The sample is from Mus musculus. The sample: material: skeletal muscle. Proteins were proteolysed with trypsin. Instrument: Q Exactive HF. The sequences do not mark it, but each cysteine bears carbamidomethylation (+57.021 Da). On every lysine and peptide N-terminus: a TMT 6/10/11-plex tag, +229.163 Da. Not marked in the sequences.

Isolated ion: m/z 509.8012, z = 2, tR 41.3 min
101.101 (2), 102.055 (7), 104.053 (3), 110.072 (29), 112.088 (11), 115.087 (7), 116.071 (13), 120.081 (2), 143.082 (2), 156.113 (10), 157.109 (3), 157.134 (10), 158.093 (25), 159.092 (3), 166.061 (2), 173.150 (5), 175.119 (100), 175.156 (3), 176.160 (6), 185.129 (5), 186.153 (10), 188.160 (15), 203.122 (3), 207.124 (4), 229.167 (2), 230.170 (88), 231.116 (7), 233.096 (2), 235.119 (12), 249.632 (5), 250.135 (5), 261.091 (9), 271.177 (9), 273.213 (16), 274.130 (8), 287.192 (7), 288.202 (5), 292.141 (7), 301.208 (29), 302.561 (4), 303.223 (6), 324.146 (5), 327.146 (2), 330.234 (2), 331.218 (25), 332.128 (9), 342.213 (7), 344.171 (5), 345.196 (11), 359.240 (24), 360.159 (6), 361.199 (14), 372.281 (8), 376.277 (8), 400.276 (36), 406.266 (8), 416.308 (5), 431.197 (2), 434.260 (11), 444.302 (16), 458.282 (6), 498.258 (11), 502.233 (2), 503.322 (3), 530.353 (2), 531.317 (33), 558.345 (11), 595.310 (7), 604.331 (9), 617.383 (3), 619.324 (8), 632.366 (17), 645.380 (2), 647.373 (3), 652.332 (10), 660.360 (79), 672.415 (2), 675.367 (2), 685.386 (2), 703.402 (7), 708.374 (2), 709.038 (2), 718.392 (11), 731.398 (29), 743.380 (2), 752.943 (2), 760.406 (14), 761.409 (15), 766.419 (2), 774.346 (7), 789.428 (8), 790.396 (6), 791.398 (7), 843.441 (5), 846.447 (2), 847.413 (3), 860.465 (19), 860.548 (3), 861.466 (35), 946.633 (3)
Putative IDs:
1) AVMEALR [confident]
Modifications: only the fixed ones
Formula: C41[13C]4H80N11[15N]O12S
Theoretical neutral mass: 1017.5844 Da
Precursor mass error: +3.4 ppm
Share of listed intensity explained: 52%
Bonds covered: 6 of 6
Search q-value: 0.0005
Source protein: Leucine-rich PPR motif-containing protein, mitochondrial (Lrpprc, Q6PB66)
Protein positions: 424-430
Observed mass: 1017.588 Da
Peak labels:
102.055  imm. E
104.053  imm. M
112.088  imm. R-NH3
157.109  y1-H2O
158.093  y1-NH3
175.119  y1
230.170  cleaved tag
271.177  y2-NH3
273.213  a1
288.202  y2
301.208  b1
332.128  internal MEA
342.213  y3-NH3
359.240  y3
360.159  internal VME
372.281  a2
400.276  b2
431.197  internal VMEA
503.322  a3
531.317  b3
619.324  y5
632.366  a4
660.360  b4
703.402  a5
718.392  y6
731.398  b5
Apparently also in the isolation window: TLNSDLGPHWR/3 at m/z 508.94, with y2 361.199, b2 444.302, y3 498.258, b3 558.345, y4 595.310, b4 645.380, y5 652.332, b5 760.406